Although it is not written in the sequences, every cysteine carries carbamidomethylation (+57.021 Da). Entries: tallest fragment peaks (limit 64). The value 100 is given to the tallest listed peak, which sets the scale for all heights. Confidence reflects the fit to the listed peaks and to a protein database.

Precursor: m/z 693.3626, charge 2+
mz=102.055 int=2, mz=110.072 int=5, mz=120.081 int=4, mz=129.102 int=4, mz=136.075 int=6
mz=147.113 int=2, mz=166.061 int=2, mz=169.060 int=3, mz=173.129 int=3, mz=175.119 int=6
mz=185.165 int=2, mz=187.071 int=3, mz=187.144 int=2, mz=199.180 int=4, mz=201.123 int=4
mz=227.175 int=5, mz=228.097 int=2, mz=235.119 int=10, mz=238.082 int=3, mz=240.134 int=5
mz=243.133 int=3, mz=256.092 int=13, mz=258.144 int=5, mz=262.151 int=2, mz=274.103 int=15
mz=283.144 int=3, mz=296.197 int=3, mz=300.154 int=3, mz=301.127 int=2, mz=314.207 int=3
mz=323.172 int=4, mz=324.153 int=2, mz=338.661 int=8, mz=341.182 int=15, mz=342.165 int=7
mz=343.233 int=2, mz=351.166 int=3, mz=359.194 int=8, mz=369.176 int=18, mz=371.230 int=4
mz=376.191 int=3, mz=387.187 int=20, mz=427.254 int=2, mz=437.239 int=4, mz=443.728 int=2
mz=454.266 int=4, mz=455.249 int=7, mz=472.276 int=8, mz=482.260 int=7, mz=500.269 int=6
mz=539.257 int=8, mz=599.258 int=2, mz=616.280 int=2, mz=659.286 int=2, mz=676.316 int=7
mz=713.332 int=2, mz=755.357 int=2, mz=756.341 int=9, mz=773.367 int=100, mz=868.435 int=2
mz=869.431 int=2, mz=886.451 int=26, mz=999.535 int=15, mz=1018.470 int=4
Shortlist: {"EGSLLLPHYNSR": "50%", "EGSILLPHYNSR": "50%"}
I/L variants: identical fragment masses.
Measured neutral mass: 1384.711 Da
Assigned peaks (first sequence): 175.119 y1, 262.151 y2, 376.191 y3, 539.257 y4, 676.316 y5, 773.367 y6, 886.451 y7, 443.728 y7^2+, 999.535 y8, 187.071 b2, 274.103 b3, 387.187 b4, 500.269 b5, 659.286 y5-NH3, 755.357 y6-H2O, 756.341 y6-NH3, 868.435 y7-H2O, 869.431 y7-NH3, 169.060 b2-H2O, 256.092 b3-H2O, 369.176 b4-H2O, 482.260 b5-H2O, 102.055 a1, 359.194 a4, 472.276 a5, 173.129 int(SL-CO), 199.180 int(LL-CO), 201.123 int(SL), 227.175 int(LL), 235.119 int(PH), 240.134 int(GSL-H2O), 258.144 int(GSL), 296.197 int(SLL-H2O), 301.127 int(HY), 314.207 int(SLL), 371.230 int(GSLL), 599.258 int(PHYNS), 110.072 imm H, 136.075 imm Y

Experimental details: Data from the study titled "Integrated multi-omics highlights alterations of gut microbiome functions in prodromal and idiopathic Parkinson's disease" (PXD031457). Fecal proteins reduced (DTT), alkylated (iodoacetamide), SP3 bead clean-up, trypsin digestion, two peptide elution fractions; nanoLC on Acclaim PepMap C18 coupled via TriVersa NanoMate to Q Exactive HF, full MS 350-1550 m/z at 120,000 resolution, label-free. Sample conditions: organism: human gut metagenome; material: feces. Protein digestion was performed with trypsin. MS instrument: Q Exactive HF.